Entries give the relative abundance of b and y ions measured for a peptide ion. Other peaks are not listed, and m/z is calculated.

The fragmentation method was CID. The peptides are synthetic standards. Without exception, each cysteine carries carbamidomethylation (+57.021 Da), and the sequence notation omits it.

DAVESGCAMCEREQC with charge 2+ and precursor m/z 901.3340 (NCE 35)
286.140; 0.052 = b3
307.107; 0.051 = y2
415.182; 0.101 = b4
436.150; 0.024 = y3
502.214; 0.074 = b5
542.204; 0.008 = y8(2+)
559.236; 0.055 = b6
592.251; 0.459 = y4
622.220; 0.016 = y9(2+)
650.731; 0.022 = y10(2+)
683.763; 0.061 = b12(2+)
694.247; 0.166 = y11(2+)
719.266; 0.226 = b7
721.293; 0.374 = y5
748.284; 0.125 = b13(2+)
758.768; 0.650 = y12(2+)
790.304; 0.233 = b8
808.302; 0.453 = y13(2+)
812.313; 1.000 = b14(2+)
843.821; 0.187 = y14(2+)
881.324; 0.935 = y6
921.344; 0.273 = b9
1012.365; 0.507 = y7
1081.375; 0.205 = b10
1083.402; 0.378 = y8
1210.417; 0.316 = b11
1243.432; 0.193 = y9
1300.454; 0.431 = y10
1366.518; 0.293 = b12
1387.486; 0.469 = y11
1495.561; 0.343 = b13
1516.528; 0.127 = y12
1615.597; 0.002 = y13
1623.620; 0.177 = b14
1686.634; 0.005 = y14

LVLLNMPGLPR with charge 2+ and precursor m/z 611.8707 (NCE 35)
175.119; 0.006 = y1
213.160; 0.126 = b2
270.169; 0.002 = y5(2+)
272.172; 0.312 = y2
326.244; 0.230 = b3
385.256; 0.049 = y3
392.710; 0.006 = y7(2+)
439.328; 0.133 = b4
442.277; 0.050 = y4
449.252; 0.009 = y8(2+)
505.794; 0.492 = y9(2+)
539.330; 1.000 = y5
553.371; 0.117 = b5
555.329; 0.038 = y10(2+)
670.370; 0.272 = y6
684.411; 0.345 = b6
781.464; 0.024 = b7
784.413; 0.670 = y7
838.486; 0.035 = b8
897.497; 0.303 = y8
951.570; 0.233 = b9
1010.582; 0.300 = y9
1048.622; 0.008 = b10
1109.650; 0.004 = y10

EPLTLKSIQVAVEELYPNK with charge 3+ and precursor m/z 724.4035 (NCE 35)
227.103; 0.004 = b2
261.140; 0.022 = y4(2+)
261.156; 0.022 = y2
317.682; 0.003 = y5(2+)
340.187; 0.025 = b3
358.208; 0.315 = y3
382.203; 0.005 = y6(2+)
385.226; 0.005 = b7(2+)
441.234; 0.008 = b4
441.768; 0.008 = b8(2+)
446.724; 0.010 = y7(2+)
521.272; 1.000 = y4
531.777; 0.016 = y9(2+)
554.318; 0.017 = b5
555.332; 0.016 = b10(2+)
581.311; 0.020 = y10(2+)
590.850; 0.084 = b11(2+)
634.356; 0.130 = y5
640.385; 0.089 = b12(2+)
645.340; 0.029 = y11(2+)
682.413; 0.028 = b6
701.882; 0.036 = y12(2+)
704.906; 0.070 = b13(2+)
745.398; 0.011 = y13(2+)
763.398; 0.147 = y6
769.445; 0.216 = b7
865.988; 0.032 = y15(2+)
882.529; 0.017 = b8
892.441; 0.261 = y7
907.501; 0.423 = b16(2+)
916.512; 0.033 = y16(2+)
956.027; 0.054 = b17(2+)
973.054; 0.038 = y17(2+)
991.509; 0.177 = y8
1010.588; 0.017 = b9
1013.049; 0.084 = b18(2+)
1021.580; 0.014 = y18(2+)
1062.547; 0.076 = y9
1109.656; 0.017 = b10
1161.615; 0.024 = y10
1180.694; 0.017 = b11
1279.762; 0.009 = b12
1289.674; 0.004 = y11
1402.758; 0.001 = y12
1408.805; 0.002 = b13
1489.790; 0.001 = y13
1650.931; 0.001 = b15

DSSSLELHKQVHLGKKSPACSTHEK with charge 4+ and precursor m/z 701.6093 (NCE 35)
201.103; 0.003 = y5(3+)
203.066; 0.020 = b2
207.111; 0.002 = y3(2+)
254.446; 0.032 = y6(3+)
276.155; 0.047 = y2
278.125; 0.004 = y7(3+)
290.098; 0.014 = b3
301.151; 0.007 = y5(2+)
310.476; 0.006 = y8(3+)
333.170; 0.002 = b9(3+)
339.487; 0.013 = y9(3+)
377.130; 0.019 = b4
381.166; 0.019 = y6(2+)
382.185; 0.008 = y10(3+)
413.214; 0.029 = y3
416.685; 0.011 = y7(2+)
435.204; 0.007 = b8(2+)
454.565; 0.042 = b12(3+)
465.211; 0.250 = y8(2+)
481.586; 0.018 = y13(3+)
490.214; 0.047 = b5
492.260; 0.006 = b13(3+)
508.727; 0.090 = y9(2+)
511.267; 0.016 = b14(3+)
514.262; 0.052 = y4
527.272; 0.193 = y14(3+)
560.295; 0.056 = y15(3+)
572.774; 0.085 = y10(2+)
596.664; 0.153 = b16(3+)
601.294; 0.144 = y5
602.981; 0.094 = y16(3+)
612.815; 0.114 = b11(2+)
619.257; 0.071 = b6
636.822; 0.082 = y11(2+)
645.679; 0.224 = y17(3+)
665.333; 0.423 = y12(2+)
681.704; 0.456 = b19(3+)
721.875; 0.340 = y13(2+)
732.341; 0.057 = b7
735.048; 0.113 = b20(3+)
737.886; 0.177 = b13(2+)
761.325; 0.254 = y6
766.397; 0.329 = b14(2+)
772.074; 0.260 = y20(3+)
790.404; 0.519 = y14(2+)
797.741; 0.080 = b22(3+)
830.444; 0.224 = b15(2+)
832.362; 0.144 = y7
843.427; 0.494 = b23(3+)
867.790; 1.000 = y23(3+)
869.400; 0.143 = b8
886.442; 0.777 = b24(3+)
894.492; 0.400 = b16(2+)
896.801; 0.044 = y24(3+)
903.968; 0.107 = y16(2+)
929.415; 0.360 = y8
938.008; 0.074 = b17(2+)
968.015; 0.102 = y17(2+)
986.534; 0.025 = b18(2+)
997.495; 0.078 = b9
1016.447; 0.210 = y9
1036.545; 0.066 = y18(2+)
1125.553; 0.026 = b10
1144.542; 0.068 = y10
1145.584; 0.033 = b21(2+)
1157.608; 0.019 = y20(2+)
1196.108; 0.018 = b22(2+)
1214.150; 0.001 = y21(2+)
1224.622; 0.056 = b11
1257.666; 0.006 = y22(2+)
1264.637; 0.001 = b23(2+)
1272.636; 0.010 = y11
1329.658; 0.018 = y12
1344.698; 0.004 = y24(2+)
1361.681; 0.009 = b12
1442.742; 0.003 = y13
1474.765; 0.006 = b13
1531.786; 0.001 = b14
1579.801; 0.002 = y14
1659.881; 0.003 = b15

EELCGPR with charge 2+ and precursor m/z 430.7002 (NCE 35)
175.119; 0.007 = y1
245.116; 0.025 = y4(2+)
259.092; 0.026 = b2
272.172; 0.102 = y2
301.658; 0.235 = y5(2+)
329.193; 1.000 = y3
366.179; 0.005 = y6(2+)
372.177; 0.027 = b3
489.224; 0.273 = y4
532.207; 0.009 = b4
589.229; 0.003 = b5
602.308; 0.070 = y5
686.281; 0.001 = b6
731.350; 0.002 = y6

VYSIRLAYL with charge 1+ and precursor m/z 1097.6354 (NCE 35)
350.171; 0.050 = b3
366.202; 0.036 = y3
463.255; 0.005 = b4
479.286; 0.015 = y4
619.356; 0.699 = b5
635.388; 0.132 = y5
732.440; 0.146 = b6
748.472; 0.185 = y6
803.477; 0.272 = b7
835.504; 0.102 = y7
966.541; 1.000 = b8
998.567; 0.041 = y8

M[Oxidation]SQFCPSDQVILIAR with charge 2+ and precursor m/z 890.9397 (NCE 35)
359.240; 0.081 = y3
363.133; 0.092 = b3
464.285; 0.011 = y8(2+)
472.324; 0.157 = y4
510.202; 0.099 = b4
556.327; 0.029 = y10(2+)
585.408; 0.093 = y5
636.342; 0.018 = y11(2+)
670.232; 0.184 = b5
684.477; 0.042 = y6
767.285; 0.024 = b6
773.906; 0.056 = y13(2+)
812.535; 0.070 = y7
817.422; 0.037 = y14(2+)
854.317; 0.036 = b7
927.562; 0.038 = y8
969.344; 0.030 = b8
1014.594; 0.025 = y9
1097.403; 0.015 = b9
1111.647; 1.000 = y10
1196.471; 0.062 = b10
1271.678; 0.346 = y11
1309.555; 0.119 = b11
1418.746; 0.153 = y12
1422.639; 0.082 = b12
1535.723; 0.179 = b13
1546.805; 0.010 = y13
1606.760; 0.045 = b14
1633.837; 0.007 = y14

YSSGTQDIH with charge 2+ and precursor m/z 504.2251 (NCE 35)
156.077; 0.037 = y1
251.103; 0.338 = b2
256.627; 0.002 = y4(2+)
269.161; 0.220 = y2
307.151; 0.007 = y5(2+)
335.661; 0.002 = y6(2+)
338.135; 0.013 = b3
379.177; 0.101 = y7(2+)
384.188; 0.073 = y3
395.156; 0.015 = b4
422.693; 0.028 = y8(2+)
512.246; 0.045 = y4
613.294; 0.076 = y5
624.262; 0.023 = b6
670.315; 0.191 = y6
739.289; 0.306 = b7
757.348; 1.000 = y7
844.380; 0.133 = y8
852.373; 0.035 = b8

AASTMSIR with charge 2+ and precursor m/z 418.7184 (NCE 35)
143.081; 0.241 = b2
175.119; 0.062 = y1
230.114; 0.089 = b3
288.203; 0.073 = y2
304.165; 0.013 = y5(2+)
331.161; 0.071 = b4
347.681; 0.362 = y6(2+)
375.235; 0.351 = y3
383.200; 0.048 = y7(2+)
462.202; 0.151 = b5
506.276; 0.320 = y4
549.234; 0.026 = b6
607.323; 0.189 = y5
662.318; 0.032 = b7
694.355; 1.000 = y6
765.392; 0.015 = y7

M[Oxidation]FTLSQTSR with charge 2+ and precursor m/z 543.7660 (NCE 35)
175.119; 0.070 = y1
246.132; 0.003 = y4(2+)
262.151; 0.086 = y2
289.648; 0.006 = y5(2+)
295.111; 0.740 = b2
346.190; 0.015 = y6(2+)
363.199; 0.186 = y3
396.159; 0.302 = b3
470.248; 0.010 = y8(2+)
491.257; 0.451 = y4
509.243; 0.105 = b4
578.289; 0.905 = y5
596.275; 0.039 = b5
691.373; 0.713 = y6
724.333; 0.093 = b6
792.421; 1.000 = y7
825.381; 0.042 = b7
912.413; 0.017 = b8
939.489; 0.061 = y8

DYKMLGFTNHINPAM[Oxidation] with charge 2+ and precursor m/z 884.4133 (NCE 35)
279.098; 0.015 = b2
334.143; 0.296 = y3
407.193; 0.038 = b3
428.207; 0.005 = b7(2+)
448.186; 0.113 = y4
457.213; 0.008 = y8(2+)
538.233; 0.142 = b4
559.258; 0.022 = y10(2+)
561.270; 0.038 = y5
604.282; 0.025 = b10(2+)
651.317; 0.217 = b5
660.824; 0.045 = b11(2+)
681.321; 0.023 = y12(2+)
698.329; 0.091 = y6
708.339; 0.091 = b6
717.845; 0.089 = b12(2+)
745.368; 0.276 = y13(2+)
766.372; 0.115 = b13(2+)
801.890; 0.600 = b14(2+)
812.372; 0.107 = y7
826.900; 1.000 = y14(2+)
855.407; 0.285 = b7
913.420; 0.205 = y8
956.455; 0.067 = b8
1060.488; 0.150 = y9
1070.498; 0.057 = b9
1117.510; 0.507 = y10
1207.556; 0.085 = b10
1230.594; 0.224 = y11
1320.641; 0.300 = b11
1361.634; 0.175 = y12
1434.683; 0.650 = b12
1489.729; 0.018 = y13
1531.736; 0.004 = b13
1602.773; 0.025 = b14

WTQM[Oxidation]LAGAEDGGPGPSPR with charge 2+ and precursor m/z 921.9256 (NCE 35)
272.172; 0.024 = y2
288.134; 0.004 = b2
359.204; 0.017 = y3
416.193; 0.025 = b3
456.257; 0.062 = y4
484.725; 0.008 = y10(2+)
513.278; 0.014 = y5
520.244; 0.005 = y11(2+)
548.755; 0.020 = y12(2+)
563.228; 0.061 = b4
584.273; 0.017 = y13(2+)
610.331; 0.323 = y6
667.352; 0.096 = y7
676.312; 0.098 = b5
714.333; 0.011 = y15(2+)
724.374; 0.383 = y8
747.349; 0.188 = b6
778.362; 0.165 = y16(2+)
804.371; 0.057 = b7
839.401; 0.269 = y9
875.408; 0.148 = b8
968.443; 0.375 = y10
1004.451; 0.125 = b9
1039.480; 0.203 = y11
1096.502; 1.000 = y12
1119.478; 0.188 = b10
1167.539; 0.663 = y13
1176.499; 0.045 = b11
1233.521; 0.100 = b12
1280.623; 0.192 = y14
1330.573; 0.006 = b13
1387.595; 0.040 = b14
1427.658; 0.143 = y15
1484.647; 0.004 = b15
1555.717; 0.008 = y16
1571.679; 0.090 = b16
1668.732; 0.010 = b17

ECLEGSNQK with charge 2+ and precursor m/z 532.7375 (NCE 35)
267.138; 0.033 = y5(2+)
275.171; 0.166 = y2
290.081; 0.191 = b2
388.201; 0.186 = y7(2+)
389.214; 0.406 = y3
403.165; 0.128 = b3
468.216; 0.296 = y8(2+)
476.246; 0.365 = y4
589.229; 0.066 = b5
662.310; 1.000 = y6
676.261; 0.113 = b6
775.394; 0.513 = y7
790.304; 0.059 = b7
918.362; 0.161 = b8
935.425; 0.075 = y8

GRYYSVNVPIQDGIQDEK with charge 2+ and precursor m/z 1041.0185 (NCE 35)
377.193; 0.005 = b3
391.182; 0.023 = y3
519.241; 0.042 = y4
523.262; 0.012 = y9(2+)
540.257; 0.040 = b4
621.322; 0.006 = y11(2+)
627.289; 0.035 = b5
632.325; 0.026 = y5
639.336; 0.025 = b11(2+)
678.344; 0.002 = y12(2+)
689.346; 0.508 = y6
725.360; 0.013 = b13(2+)
726.357; 0.098 = b6
727.878; 0.006 = y13(2+)
771.394; 0.005 = y14(2+)
781.902; 0.014 = b14(2+)
804.373; 0.106 = y7
840.400; 0.187 = b7
903.444; 0.029 = b16(2+)
932.432; 0.057 = y8
934.457; 0.022 = y16(2+)
939.468; 1.000 = b8
967.966; 0.049 = b17(2+)
1012.508; 0.048 = y17(2+)
1142.569; 0.877 = y10
1149.605; 0.138 = b10
1241.637; 0.053 = y11
1277.664; 0.114 = b11
1355.680; 0.072 = y12
1392.691; 0.539 = b12
1449.712; 0.021 = b13
1454.749; 0.020 = y13
1541.781; 0.035 = y14
1562.796; 0.108 = b14
1690.855; 0.064 = b15
1704.844; 0.002 = y15
1805.882; 0.176 = b16
1867.907; 0.013 = y16
1934.924; 0.015 = b17